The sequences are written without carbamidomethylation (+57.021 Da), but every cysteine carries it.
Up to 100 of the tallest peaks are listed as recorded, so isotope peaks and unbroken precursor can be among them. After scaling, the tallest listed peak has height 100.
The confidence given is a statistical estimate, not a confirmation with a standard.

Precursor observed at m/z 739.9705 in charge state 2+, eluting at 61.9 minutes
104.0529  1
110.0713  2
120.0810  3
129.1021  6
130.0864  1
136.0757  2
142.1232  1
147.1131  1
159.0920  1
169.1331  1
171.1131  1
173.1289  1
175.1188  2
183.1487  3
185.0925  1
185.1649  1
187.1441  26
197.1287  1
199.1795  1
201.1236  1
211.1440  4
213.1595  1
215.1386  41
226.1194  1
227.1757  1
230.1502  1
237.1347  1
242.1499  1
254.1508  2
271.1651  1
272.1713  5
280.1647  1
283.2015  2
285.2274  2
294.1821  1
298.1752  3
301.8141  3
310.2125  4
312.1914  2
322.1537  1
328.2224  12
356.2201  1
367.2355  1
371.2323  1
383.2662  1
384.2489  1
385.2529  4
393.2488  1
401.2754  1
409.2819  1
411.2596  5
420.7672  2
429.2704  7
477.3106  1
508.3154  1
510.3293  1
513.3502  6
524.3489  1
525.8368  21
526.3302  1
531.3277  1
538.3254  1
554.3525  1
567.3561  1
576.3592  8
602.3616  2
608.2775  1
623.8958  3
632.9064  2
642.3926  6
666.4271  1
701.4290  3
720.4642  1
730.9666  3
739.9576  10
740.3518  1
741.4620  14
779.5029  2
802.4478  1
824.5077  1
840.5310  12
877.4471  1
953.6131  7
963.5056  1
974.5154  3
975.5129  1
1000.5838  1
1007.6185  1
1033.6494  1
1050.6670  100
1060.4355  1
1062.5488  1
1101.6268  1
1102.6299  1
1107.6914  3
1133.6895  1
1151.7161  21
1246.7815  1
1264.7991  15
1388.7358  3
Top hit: TLLTPLVVEKLPR 99%
Mods: none | Chemical formula: C69H123N17O18 | Calculated monoisotopic mass: 1477.9232 Da | Precursor error: +2.2 ppm | Backbone bonds with an ion: 11 of 12 | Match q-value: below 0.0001 | Protein: Large ribosomal subunit protein eL14 domain-containing protein (SMACR_01319, A0A8S8ZUU2) | Location: 62-74 | Observed mass: 1477.926 Da | Order taken from the database: T1-L2
Labelled peaks:
* 1050.6670 = y9
* 215.1386 = b2
* 187.1441 = a2
* 1151.7161 = y10
* 525.8368 = y9 2+
* 1264.7991 = y11
* 328.2224 = b3
* 840.5310 = y7
* 576.3592 = y10 2+
* 429.2704 = b4
* 953.6131 = y8
* 642.3926 = y5
* 513.3502 = y4
* 272.1713 = y2
* 411.2596 = b4-H2O
* 310.2125 = b3-H2O
* 211.1440 = internal-PL
* 385.2529 = y3
* 730.9666 = prec-H2O 2+
* 623.8958 = y11-H2O 2+
* 183.1487 = internal-PL-CO
* 632.9064 = y11 2+
* 175.1188 = y1
* 312.1914 = internal-LTP
* 420.7672 = y7 2+
* 477.3106 = y8 2+
* 294.1821 = internal-LTP-H2O
* 409.2819 = internal-PLVV
* 197.1287 = b2-H2O
* 185.1649 = internal-LV-CO
* 199.1795 = internal-LL-CO
* 227.1757 = internal-LL
* 720.4642 = b7-H2O
* 1246.7815 = y11-H2O
* 508.3154 = b5-H2O
* 213.1595 = internal-LV
* 538.3254 = internal-PLVVE
* 567.3561 = y10-H2O 2+
* 371.2323 = y6 2+
* 401.2754 = a4

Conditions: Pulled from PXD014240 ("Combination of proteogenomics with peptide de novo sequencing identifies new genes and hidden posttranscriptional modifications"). The biological source of the sample is Sordaria macrospora. Sample details: strain: R19027 (wild type); genotype: wild type; genome: PRJNA391581; material: mycelium; time: 7 days; medium: BMM liquid medium; method: trypsin digestion, pH 8. Protease: trypsin.